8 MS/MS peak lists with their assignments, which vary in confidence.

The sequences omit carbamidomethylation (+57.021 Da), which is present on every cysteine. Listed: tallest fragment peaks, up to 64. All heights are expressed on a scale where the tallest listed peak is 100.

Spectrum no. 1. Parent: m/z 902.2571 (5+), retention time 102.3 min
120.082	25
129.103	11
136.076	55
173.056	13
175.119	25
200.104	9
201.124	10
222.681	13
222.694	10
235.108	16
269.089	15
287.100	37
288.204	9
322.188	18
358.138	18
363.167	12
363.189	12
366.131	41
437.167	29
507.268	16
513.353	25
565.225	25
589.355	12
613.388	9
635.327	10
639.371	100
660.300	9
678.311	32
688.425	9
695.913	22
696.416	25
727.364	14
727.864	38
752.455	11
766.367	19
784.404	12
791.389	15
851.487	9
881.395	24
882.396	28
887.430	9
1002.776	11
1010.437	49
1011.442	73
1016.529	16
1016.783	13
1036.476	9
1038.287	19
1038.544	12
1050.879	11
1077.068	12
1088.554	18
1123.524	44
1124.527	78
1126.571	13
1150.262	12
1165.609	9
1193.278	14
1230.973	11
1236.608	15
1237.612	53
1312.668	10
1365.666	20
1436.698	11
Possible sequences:
1) GDILYKLSSMKFKDPLKDGEAKIKSDYAQ(+0.98)LLEDMQNAFR - moderate
2) GDILYKLSSMKFKDPLKDGEAKIKSDYAQLLEDMQNAFR via the M+1 peak - very weak
The extra dalton could be deamidation or an isotope peak.
Source protein: V-type proton ATPase catalytic subunit A (ATP6V1A, P38606)
Protein positions: 575-613
Matched peaks, taking the likeliest candidate:
120.082	25	immonium F
129.103	11	unassigned
136.076	55	immonium Y
173.056	13	b2
175.119	25	y1
200.104	9	unassigned
201.124	10	unassigned
222.681	13	unassigned
222.694	10	unassigned
235.108	16	unassigned
269.089	15	unassigned
287.100	37	unassigned
288.204	9	unassigned
322.188	18	y2
358.138	18	unassigned
363.167	12	unassigned
363.189	12	unassigned
366.131	41	internal SDY
437.167	29	internal SDYA
507.268	16	y4
513.353	25	unassigned
565.225	25	unassigned
589.355	12	unassigned
613.388	9	unassigned
635.327	10	y5
639.371	100	unassigned
660.300	9	unassigned
678.311	32	unassigned
688.425	9	unassigned
695.913	22	unassigned
696.416	25	unassigned
727.364	14	unassigned
727.864	38	unassigned
752.455	11	unassigned
766.367	19	y6
784.404	12	unassigned
791.389	15	unassigned
851.487	9	unassigned
881.395	24	y7
882.396	28	unassigned
887.430	9	unassigned
1002.776	11	unassigned
1010.437	49	y8
1011.442	73	unassigned
1016.529	16	unassigned
1016.783	13	unassigned
1036.476	9	unassigned
1038.287	19	unassigned
1038.544	12	unassigned
1050.879	11	unassigned
1077.068	12	unassigned
1088.554	18	unassigned
1123.524	44	y9
1124.527	78	unassigned
1126.571	13	unassigned
1150.262	12	unassigned
1165.609	9	unassigned
1193.278	14	unassigned
1230.973	11	unassigned
1236.608	15	y10
1237.612	53	unassigned
1312.668	10	unassigned
1365.666	20	unassigned
1436.698	11	y12

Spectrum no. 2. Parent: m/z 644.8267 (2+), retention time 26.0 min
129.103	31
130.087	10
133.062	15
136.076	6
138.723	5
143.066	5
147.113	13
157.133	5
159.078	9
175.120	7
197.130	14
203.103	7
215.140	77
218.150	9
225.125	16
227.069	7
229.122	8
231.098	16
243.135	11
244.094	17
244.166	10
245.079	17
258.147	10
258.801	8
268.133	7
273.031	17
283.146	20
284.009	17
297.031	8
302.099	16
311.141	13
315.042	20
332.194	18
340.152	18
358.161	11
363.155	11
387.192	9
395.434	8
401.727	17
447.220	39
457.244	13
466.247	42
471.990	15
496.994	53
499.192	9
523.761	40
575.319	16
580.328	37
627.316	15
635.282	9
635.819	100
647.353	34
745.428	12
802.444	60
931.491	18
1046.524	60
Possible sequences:
1) ELDEGVAKDNAK - very strong
Matched intensity: 60%
Source protein: Leucine-rich repeat flightless-interacting protein 1 (LRRFIP1, Q32MZ4)
Protein positions: 695-706
Matched peaks:
129.103	31	y1-H2O
130.087	10	y1-NH3
133.062	15	unassigned
136.076	6	unassigned
138.723	5	unassigned
143.066	5	unassigned
147.113	13	y1
157.133	5	unassigned
159.078	9	unassigned
175.120	7	unassigned
197.130	14	unassigned
203.103	7	unassigned
215.140	77	a2
218.150	9	y2
225.125	16	b2-H2O
227.069	7	internal DE-H2O
229.122	8	unassigned
231.098	16	unassigned
243.135	11	b2
244.094	17	unassigned
244.166	10	unassigned
245.079	17	internal DE
258.147	10	unassigned
258.801	8	unassigned
268.133	7	unassigned
273.031	17	unassigned
283.146	20	unassigned
284.009	17	unassigned
297.031	8	unassigned
302.099	16	internal DEG
311.141	13	unassigned
315.042	20	unassigned
332.194	18	y3
340.152	18	b3-H2O
358.161	11	b3
363.155	11	unassigned
387.192	9	unassigned
395.434	8	unassigned
401.727	17	y8 2+
447.220	39	y4
457.244	13	y9-H2O 2+
466.247	42	y9 2+
471.990	15	unassigned
496.994	53	unassigned
499.192	9	unassigned
523.761	40	y10 2+
575.319	16	y5
580.328	37	unassigned
627.316	15	unassigned
635.282	9	unassigned
635.819	100	precursor-H2O 2+
647.353	34	unassigned
745.428	12	y7
802.444	60	y8
931.491	18	y9
1046.524	60	y10

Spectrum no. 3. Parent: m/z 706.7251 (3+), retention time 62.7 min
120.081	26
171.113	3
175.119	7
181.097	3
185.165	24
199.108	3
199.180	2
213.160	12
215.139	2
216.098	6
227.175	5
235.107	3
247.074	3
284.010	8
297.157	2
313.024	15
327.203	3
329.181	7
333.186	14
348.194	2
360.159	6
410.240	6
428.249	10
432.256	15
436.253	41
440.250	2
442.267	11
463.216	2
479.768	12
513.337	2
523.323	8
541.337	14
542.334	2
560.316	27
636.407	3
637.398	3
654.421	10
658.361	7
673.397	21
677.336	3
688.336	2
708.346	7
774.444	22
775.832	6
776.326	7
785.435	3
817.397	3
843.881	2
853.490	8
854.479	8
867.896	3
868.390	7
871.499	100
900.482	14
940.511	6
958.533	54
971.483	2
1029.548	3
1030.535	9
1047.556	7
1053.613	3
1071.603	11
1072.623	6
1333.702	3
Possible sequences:
1) IVNTLLMDFLSPTLQVASR - very strong
Matched intensity: 88%
Source protein: Bcl-2-like protein 15 (BCL2L15, Q5TBC7)
Protein positions: 14-32
Matched peaks:
120.081	26	immonium F
171.113	3	internal VA
175.119	7	y1
181.097	3	internal PT-H2O
185.165	24	a2
199.108	3	internal PT
199.180	2	internal LL-CO
213.160	12	b2
215.139	2	internal TL
216.098	6	internal NT
227.175	5	internal LL
235.107	3	unassigned
247.074	3	internal MD
284.010	8	unassigned
297.157	2	unassigned
313.024	15	unassigned
327.203	3	b3
329.181	7	internal NTL
333.186	14	y3
348.194	2	internal FLS
360.159	6	internal LMD
410.240	6	b4-H2O
428.249	10	b4
432.256	15	y4
436.253	41	y8 2+
440.250	2	internal PTLQ
442.267	11	internal NTLL
463.216	2	internal DFLS
479.768	12	y9 2+
513.337	2	a5
523.323	8	b5-H2O
541.337	14	b5
542.334	2	unassigned
560.316	27	y5
636.407	3	b6-H2O
637.398	3	b6-NH3
654.421	10	b6
658.361	7	y12-H2O 2+
673.397	21	y6
677.336	3	unassigned
688.336	2	unassigned
708.346	7	unassigned
774.444	22	y7
775.832	6	unassigned
776.326	7	unassigned
785.435	3	unassigned
817.397	3	unassigned
843.881	2	unassigned
853.490	8	y8-H2O
854.479	8	y8-NH3
867.896	3	unassigned
868.390	7	unassigned
871.499	100	y8
900.482	14	b8
940.511	6	y9-H2O
958.533	54	y9
971.483	2	unassigned
1029.548	3	b9-H2O
1030.535	9	b9-NH3
1047.556	7	b9
1053.613	3	y10-H2O
1071.603	11	y10
1072.623	6	unassigned
1333.702	3	y12

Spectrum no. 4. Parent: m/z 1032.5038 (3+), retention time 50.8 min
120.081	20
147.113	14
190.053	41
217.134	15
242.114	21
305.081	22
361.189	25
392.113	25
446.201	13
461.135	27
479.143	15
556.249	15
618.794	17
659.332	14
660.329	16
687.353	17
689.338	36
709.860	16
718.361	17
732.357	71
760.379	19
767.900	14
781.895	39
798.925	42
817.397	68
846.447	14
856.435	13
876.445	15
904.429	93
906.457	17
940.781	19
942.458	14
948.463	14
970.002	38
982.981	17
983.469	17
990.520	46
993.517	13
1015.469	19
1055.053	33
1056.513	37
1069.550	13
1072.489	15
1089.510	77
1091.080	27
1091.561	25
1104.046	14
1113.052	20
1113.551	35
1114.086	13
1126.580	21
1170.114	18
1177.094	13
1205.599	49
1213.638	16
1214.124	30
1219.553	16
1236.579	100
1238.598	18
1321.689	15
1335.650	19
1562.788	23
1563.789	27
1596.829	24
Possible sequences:
1) (+42.01)-VRSGPFGQIFRPDNFVFGQSGAGNNWAK - strong
Matched intensity: 44%
Matched peaks:
120.081	20	immonium F
147.113	14	y1
190.053	41	unassigned
217.134	15	unassigned
242.114	21	internal SGP
305.081	22	unassigned
361.189	25	internal NFV
392.113	25	unassigned
446.201	13	unassigned
461.135	27	unassigned
479.143	15	unassigned
556.249	15	unassigned
618.794	17	y12 2+
659.332	14	unassigned
660.329	16	unassigned
687.353	17	unassigned
689.338	36	y6
709.860	16	unassigned
718.361	17	unassigned
732.357	71	unassigned
760.379	19	y7
767.900	14	unassigned
781.895	39	unassigned
798.925	42	unassigned
817.397	68	y8
846.447	14	unassigned
856.435	13	unassigned
876.445	15	unassigned
904.429	93	y9
906.457	17	unassigned
940.781	19	unassigned
942.458	14	unassigned
948.463	14	unassigned
970.002	38	unassigned
982.981	17	y18 2+
983.469	17	unassigned
990.520	46	unassigned
993.517	13	unassigned
1015.469	19	y10-NH3
1055.053	33	unassigned
1056.513	37	y19 2+
1069.550	13	unassigned
1072.489	15	y11-NH3
1089.510	77	y11
1091.080	27	unassigned
1091.561	25	unassigned
1104.046	14	y20-H2O 2+
1113.052	20	y20 2+
1113.551	35	y20 2+ isotope
1114.086	13	unassigned
1126.580	21	unassigned
1170.114	18	unassigned
1177.094	13	y21 2+
1205.599	49	y22 2+
1213.638	16	unassigned
1214.124	30	unassigned
1219.553	16	y12-NH3
1236.579	100	y12
1238.598	18	unassigned
1321.689	15	unassigned
1335.650	19	y13
1562.788	23	unassigned
1563.789	27	unassigned
1596.829	24	unassigned

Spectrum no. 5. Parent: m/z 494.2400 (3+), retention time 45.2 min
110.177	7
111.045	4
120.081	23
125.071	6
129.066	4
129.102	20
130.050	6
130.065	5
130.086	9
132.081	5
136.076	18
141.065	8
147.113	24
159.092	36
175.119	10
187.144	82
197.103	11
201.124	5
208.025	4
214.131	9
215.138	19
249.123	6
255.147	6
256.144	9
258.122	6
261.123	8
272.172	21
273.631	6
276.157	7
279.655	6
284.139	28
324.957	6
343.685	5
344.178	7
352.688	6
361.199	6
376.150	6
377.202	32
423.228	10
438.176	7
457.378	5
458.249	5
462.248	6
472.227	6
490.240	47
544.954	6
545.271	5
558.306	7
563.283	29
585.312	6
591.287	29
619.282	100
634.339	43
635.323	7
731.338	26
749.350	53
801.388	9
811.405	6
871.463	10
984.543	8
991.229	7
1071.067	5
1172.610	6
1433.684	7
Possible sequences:
1) (+43.01)-GLLYELEENTEK - weak
Matched peaks:
110.177	7	unassigned
111.045	4	unassigned
120.081	23	unassigned
125.071	6	unassigned
129.066	4	unassigned
129.102	20	y1-H2O
130.050	6	unassigned
130.065	5	unassigned
130.086	9	y1-NH3
132.081	5	unassigned
136.076	18	immonium Y
141.065	8	unassigned
147.113	24	y1
159.092	36	unassigned
175.119	10	unassigned
187.144	82	unassigned
197.103	11	unassigned
201.124	5	unassigned
208.025	4	unassigned
214.131	9	unassigned
215.138	19	unassigned
249.123	6	unassigned
255.147	6	unassigned
256.144	9	unassigned
258.122	6	unassigned
261.123	8	unassigned
272.172	21	unassigned
273.631	6	unassigned
276.157	7	y2
279.655	6	unassigned
284.139	28	unassigned
324.957	6	unassigned
343.685	5	unassigned
344.178	7	unassigned
352.688	6	unassigned
361.199	6	unassigned
376.150	6	unassigned
377.202	32	y3
423.228	10	unassigned
438.176	7	unassigned
457.378	5	unassigned
458.249	5	unassigned
462.248	6	unassigned
472.227	6	unassigned
490.240	47	unassigned
544.954	6	unassigned
545.271	5	unassigned
558.306	7	unassigned
563.283	29	unassigned
585.312	6	unassigned
591.287	29	unassigned
619.282	100	unassigned
634.339	43	unassigned
635.323	7	unassigned
731.338	26	unassigned
749.350	53	unassigned
801.388	9	unassigned
811.405	6	unassigned
871.463	10	unassigned
984.543	8	unassigned
991.229	7	unassigned
1071.067	5	unassigned
1172.610	6	unassigned
1433.684	7	unassigned

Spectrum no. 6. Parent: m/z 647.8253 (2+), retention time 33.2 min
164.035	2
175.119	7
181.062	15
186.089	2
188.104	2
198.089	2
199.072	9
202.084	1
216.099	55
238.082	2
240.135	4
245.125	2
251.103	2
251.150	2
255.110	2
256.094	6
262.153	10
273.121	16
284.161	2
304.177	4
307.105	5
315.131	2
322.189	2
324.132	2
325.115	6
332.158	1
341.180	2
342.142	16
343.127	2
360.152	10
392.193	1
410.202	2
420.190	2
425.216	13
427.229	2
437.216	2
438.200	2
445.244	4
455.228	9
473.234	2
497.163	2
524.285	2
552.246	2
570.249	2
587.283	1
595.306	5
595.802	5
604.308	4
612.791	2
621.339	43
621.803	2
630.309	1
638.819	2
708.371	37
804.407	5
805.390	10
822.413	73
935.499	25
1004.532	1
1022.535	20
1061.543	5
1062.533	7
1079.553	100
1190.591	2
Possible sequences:
1) SQGSINSPVYSR - very strong
Matched intensity: 88%
Source protein: Actin-binding LIM protein 1 (ABLIM1, O14639)
Protein positions: 452-463
Matched peaks:
164.035	2	unassigned
175.119	7	y1
181.062	15	unassigned
186.089	2	internal QG
188.104	2	a2
198.089	2	b2-H2O
199.072	9	b2-NH3
202.084	1	internal NS
216.099	55	b2
238.082	2	unassigned
240.135	4	unassigned
245.125	2	a3
251.103	2	internal YS
251.150	2	unassigned
255.110	2	b3-H2O
256.094	6	b3-NH3
262.153	10	y2
273.121	16	b3
284.161	2	internal SPV
304.177	4	unassigned
307.105	5	unassigned
315.131	2	unassigned
322.189	2	unassigned
324.132	2	unassigned
325.115	6	unassigned
332.158	1	a4
341.180	2	unassigned
342.142	16	b4-H2O
343.127	2	b4-NH3
360.152	10	b4
392.193	1	unassigned
410.202	2	unassigned
420.190	2	unassigned
425.216	13	y3
427.229	2	unassigned
437.216	2	unassigned
438.200	2	unassigned
445.244	4	a5
455.228	9	b5-H2O
473.234	2	b5
497.163	2	unassigned
524.285	2	y4
552.246	2	unassigned
570.249	2	b6-NH3
587.283	1	b6
595.306	5	y11-H2O 2+
595.802	5	y11-NH3 2+
604.308	4	y11 2+
612.791	2	unassigned
621.339	43	y5
621.803	2	unassigned
630.309	1	unassigned
638.819	2	precursor-H2O 2+
708.371	37	y6
804.407	5	y7-H2O
805.390	10	y7-NH3
822.413	73	y7
935.499	25	y8
1004.532	1	unassigned
1022.535	20	y9
1061.543	5	y10-H2O
1062.533	7	y10-NH3
1079.553	100	y10
1190.591	2	y11-NH3

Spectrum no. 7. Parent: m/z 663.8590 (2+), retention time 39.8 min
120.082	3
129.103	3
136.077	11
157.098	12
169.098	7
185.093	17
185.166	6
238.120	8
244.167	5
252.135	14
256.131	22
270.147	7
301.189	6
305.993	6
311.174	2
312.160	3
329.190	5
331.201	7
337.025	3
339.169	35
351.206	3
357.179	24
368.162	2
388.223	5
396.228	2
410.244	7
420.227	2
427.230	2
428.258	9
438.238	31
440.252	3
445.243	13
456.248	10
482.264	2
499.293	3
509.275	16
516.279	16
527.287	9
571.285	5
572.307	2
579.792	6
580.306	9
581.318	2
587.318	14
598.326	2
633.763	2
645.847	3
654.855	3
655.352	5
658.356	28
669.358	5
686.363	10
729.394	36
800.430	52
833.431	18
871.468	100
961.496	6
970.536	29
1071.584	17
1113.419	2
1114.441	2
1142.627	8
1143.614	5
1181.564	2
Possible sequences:
1) SPATVAAAAAAGSGPK - very strong
Matched intensity: 79%
Source protein: Protein flightless-1 homolog (FLII, Q13045)
Protein positions: 406-421
Matched peaks:
120.082	3	unassigned
129.103	3	y1-H2O
136.077	11	unassigned
157.098	12	a2
169.098	7	internal PA
185.093	17	b2
185.166	6	unassigned
238.120	8	b3-H2O
244.167	5	y2
252.135	14	internal PAT-H2O
256.131	22	b3
270.147	7	internal PAT
301.189	6	y3
305.993	6	unassigned
311.174	2	unassigned
312.160	3	unassigned
329.190	5	unassigned
331.201	7	unassigned
337.025	3	unassigned
339.169	35	b4-H2O
351.206	3	unassigned
357.179	24	b4
368.162	2	unassigned
388.223	5	y4
396.228	2	unassigned
410.244	7	unassigned
420.227	2	unassigned
427.230	2	y5-H2O
428.258	9	unassigned
438.238	31	b5-H2O
440.252	3	internal PATVA
445.243	13	y5
456.248	10	b5
482.264	2	unassigned
499.293	3	a6
509.275	16	b6-H2O
516.279	16	y6
527.287	9	b6
571.285	5	unassigned
572.307	2	unassigned
579.792	6	unassigned
580.306	9	unassigned
581.318	2	unassigned
587.318	14	y7
598.326	2	b7
633.763	2	unassigned
645.847	3	unassigned
654.855	3	precursor-H2O 2+
655.352	5	unassigned
658.356	28	y8
669.358	5	b8
686.363	10	unassigned
729.394	36	y9
800.430	52	y10
833.431	18	unassigned
871.468	100	y11
961.496	6	unassigned
970.536	29	y12
1071.584	17	y13
1113.419	2	unassigned
1114.441	2	unassigned
1142.627	8	y14
1143.614	5	unassigned
1181.564	2	unassigned

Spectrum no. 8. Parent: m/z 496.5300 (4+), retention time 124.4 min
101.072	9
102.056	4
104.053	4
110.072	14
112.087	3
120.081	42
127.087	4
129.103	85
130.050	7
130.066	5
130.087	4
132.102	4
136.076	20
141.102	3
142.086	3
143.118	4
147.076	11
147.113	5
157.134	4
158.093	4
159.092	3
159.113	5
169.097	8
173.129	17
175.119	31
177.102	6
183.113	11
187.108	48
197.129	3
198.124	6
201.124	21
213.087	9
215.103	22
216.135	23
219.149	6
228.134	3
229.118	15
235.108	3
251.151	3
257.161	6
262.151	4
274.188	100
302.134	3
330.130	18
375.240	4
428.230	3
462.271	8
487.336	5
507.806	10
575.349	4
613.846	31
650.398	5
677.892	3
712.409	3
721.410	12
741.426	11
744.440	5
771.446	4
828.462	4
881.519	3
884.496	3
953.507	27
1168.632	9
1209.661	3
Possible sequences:
1) IDVDVSKPDLTAALRDVR - strong
Matched intensity: 35%
Source protein: Vimentin (VIM, P08670)
Protein positions: 256-273
Matched peaks:
101.072	9	unassigned
102.056	4	unassigned
104.053	4	unassigned
110.072	14	unassigned
112.087	3	immonium R-NH3
120.081	42	unassigned
127.087	4	unassigned
129.103	85	unassigned
130.050	7	unassigned
130.066	5	unassigned
130.087	4	unassigned
132.102	4	unassigned
136.076	20	unassigned
141.102	3	unassigned
142.086	3	unassigned
143.118	4	unassigned
147.076	11	unassigned
147.113	5	unassigned
157.134	4	unassigned
158.093	4	y1-NH3
159.092	3	unassigned
159.113	5	unassigned
169.097	8	unassigned
173.129	17	unassigned
175.119	31	y1
177.102	6	unassigned
183.113	11	unassigned
187.108	48	unassigned
197.129	3	unassigned
198.124	6	unassigned
201.124	21	a2
213.087	9	unassigned
215.103	22	unassigned
216.135	23	unassigned
219.149	6	unassigned
228.134	3	unassigned
229.118	15	b2
235.108	3	unassigned
251.151	3	unassigned
257.161	6	y2-NH3
262.151	4	unassigned
274.188	100	y2
302.134	3	internal DVS
330.130	18	internal DVD
375.240	4	unassigned
428.230	3	unassigned
462.271	8	unassigned
487.336	5	unassigned
507.806	10	y9 2+
575.349	4	unassigned
613.846	31	y11 2+
650.398	5	unassigned
677.892	3	y12 2+
712.409	3	y6-NH3
721.410	12	y13 2+
741.426	11	unassigned
744.440	5	unassigned
771.446	4	unassigned
828.462	4	y15 2+
881.519	3	unassigned
884.496	3	y8-NH3
953.507	27	unassigned
1168.632	9	unassigned
1209.661	3	y11-NH3

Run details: organism=Homo sapiens. Precursor fragmentation: HCD.